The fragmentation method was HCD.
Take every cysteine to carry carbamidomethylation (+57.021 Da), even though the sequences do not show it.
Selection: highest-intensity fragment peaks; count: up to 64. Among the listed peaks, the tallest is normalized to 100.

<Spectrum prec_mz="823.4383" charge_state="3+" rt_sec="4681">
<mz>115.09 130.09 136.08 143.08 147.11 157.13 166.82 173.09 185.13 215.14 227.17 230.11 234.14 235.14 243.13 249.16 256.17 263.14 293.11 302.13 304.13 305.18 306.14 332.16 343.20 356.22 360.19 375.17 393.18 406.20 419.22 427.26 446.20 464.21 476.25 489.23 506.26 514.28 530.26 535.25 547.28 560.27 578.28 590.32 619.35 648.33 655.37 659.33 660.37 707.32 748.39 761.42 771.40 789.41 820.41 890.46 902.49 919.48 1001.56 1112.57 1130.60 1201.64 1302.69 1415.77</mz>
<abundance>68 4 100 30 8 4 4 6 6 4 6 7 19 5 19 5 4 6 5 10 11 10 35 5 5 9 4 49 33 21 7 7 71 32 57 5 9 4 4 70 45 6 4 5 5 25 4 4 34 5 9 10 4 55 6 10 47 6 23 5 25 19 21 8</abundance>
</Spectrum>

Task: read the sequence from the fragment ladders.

From precursor m/z 823.4383 and charge 3+, the neutral mass comes to 2467.293 Da.

y series, read from the C-terminus, beginning at water plus a proton (19.018):
y1 147.11: +128.09 = K
y2 234.14: +87.03 = S
y3 305.18: +71.04 = A
y4 419.22: +114.04 = N
y5 476.25: +57.03 = G
y6 547.28: +71.03 = A
y7 660.37: +113.09 = L/I
y8 789.41: +129.04 = E
y9 902.49: +113.08 = L/I
y10 1001.56: +99.07 = V
y11 1130.60: +129.04 = E
y12 1201.64: +71.04 = A
y13 1302.69: +101.05 = T
y14 1415.77: +113.08 = L/I
Remainder from the last y ion to MH+: 1052.53 = residues not identified by this step

The b series is read from the N-terminus and starts from a proton (1.007):
b? 143.08: +142.07 = perhaps A + A
b? 306.14: +163.06 = Y
b? 393.18: +87.04 = S
b? 464.21: +71.03 = A
b? 535.25: +71.04 = A
b? 648.33: +113.08 = L/I
b? 761.42: +113.09 = L/I
b? 890.46: +129.04 = E

Given the precursor mass, the b ion at 890.46 and the y ion at 1415.77 break bonds that are 163.08 apart: Y

These steps get as far as <gap 142.07>YSAALLEYLTAEVLELAGNASK, leaving the gaps open. Each L may be isoleucine.

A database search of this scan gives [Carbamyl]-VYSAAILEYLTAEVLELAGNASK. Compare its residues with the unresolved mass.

- [Carbamyl]-V: calculated 142.074, observed 142.07
Calculated mass 2467.285 Da; observed 2467.293 Da.

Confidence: 0.99
What each peak is:
| m/z | ion |
|---|---|
| 147.11 | y1 |
| 234.14 | y2 |
| 305.18 | y3 |
| 419.22 | y4 |
| 476.25 | y5 |
| 547.28 | y6 |
| 660.37 | y7 |
| 789.41 | y8 |
| 902.49 | y9 |
| 1001.56 | y10 |
| 1130.60 | y11 |
| 1201.64 | y12 |
| 1302.69 | y13 |
| 1415.77 | y14 |
| 143.08 | b1 |
| 306.14 | b2 |
| 393.18 | b3 |
| 464.21 | b4 |
| 535.25 | b5 |
| 648.33 | b6 |
| 761.42 | b7 |
| 890.46 | b8 |
| 130.09 | y1-NH3 |
| 230.11 | y5-NH3^2+ |
| 530.26 | y6-NH3 |
| 771.40 | y8-H2O |
| 375.17 | b3-H2O |
| 446.20 | b4-H2O |
| 115.09 | a1 |
| 157.13 | internal AI-CO |
| 173.09 | internal TA |
| 185.13 | internal AI |
| 215.14 | internal LT |
| 227.17 | internal IL |
| 243.13 | internal LE |
| 256.17 | internal AAI |
| 293.11 | internal EY |
| 302.13 | internal TAE |
| 343.20 | internal SAAI |
| 356.22 | internal ILE |
| 406.20 | internal LEY |
| 427.26 | internal AILE |
| 136.08 | Y immonium |